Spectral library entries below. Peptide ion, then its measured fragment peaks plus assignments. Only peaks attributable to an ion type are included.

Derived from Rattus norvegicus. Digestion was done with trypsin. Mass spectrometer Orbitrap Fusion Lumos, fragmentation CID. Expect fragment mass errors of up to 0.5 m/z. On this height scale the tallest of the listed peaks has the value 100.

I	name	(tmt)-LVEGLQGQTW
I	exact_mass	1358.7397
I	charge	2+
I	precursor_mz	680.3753
M/Z        Relative   Annotation
205.1      4          y1
306.2      9          y2
442.4      4          b2
491.2      4          y4
571.3      23         b3
619.4      7          y5
671.4      100        precursor-H2O++
741.4      8          b5
789.4      22         y7
790.5      2          y7 isotope
869.5      14         b6
918.4      4          y8
926.5      2          b7
1054.6     25         b8
1155.7     12         b9
ID confidence: 0.99

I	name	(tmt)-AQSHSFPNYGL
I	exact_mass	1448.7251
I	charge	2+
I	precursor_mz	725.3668
M/Z        Relative   Annotation
429.3      4          b2
444.2      5          b6++
545.2      5          y5-H2O
546.2      7          y5-NH3
549.7      29         b8++
563.3      75         y5
631.3      72         b9++
653.3      17         b4
659.8      45         b10++
693.3      20         y6-NH3
694.2      4          y6-NH3 isotope
710.4      15         y6
716.5      50         precursor-H2O++
740.4      15         b5
797.4      4          y7
859.5      5          a6
869.4      22         b6-H2O
887.4      100        b6
888.4      5          b6 isotope
ID confidence: 0.99

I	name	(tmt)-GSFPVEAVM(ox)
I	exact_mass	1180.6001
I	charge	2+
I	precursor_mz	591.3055
M/Z        Relative   Annotation
265.1      10         y2
336.2      8          y3
465.1      9          y4
521.3      8          b3
582.3      17         precursor-H2O++
661.4      8          y6
717.4      17         b5
846.4      21         b6
917.5      44         b7
1016.5     100        b8
1017.5     5          b8 isotope
ID confidence: 0.99

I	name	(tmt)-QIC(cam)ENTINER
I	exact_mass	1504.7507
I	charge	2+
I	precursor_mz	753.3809
M/Z        Relative   Annotation
330.2      12         a1
358.2      38         b1
401.2      8          y3-NH3
471.3      22         b2
631.4      14         b3
729.4      9          y6-NH3
744.7      100        precursor-H2O++
746.3      20         y6
760.4      11         b4
874.4      15         b5
875.4      15         y7
957.5      9          b6-H2O
975.5      24         b6
1035.5     54         y8
1070.6     10         b7-H2O
1088.6     32         b7
1148.6     63         y9
1202.6     13         b8
1331.7     37         b9
ID confidence: 0.99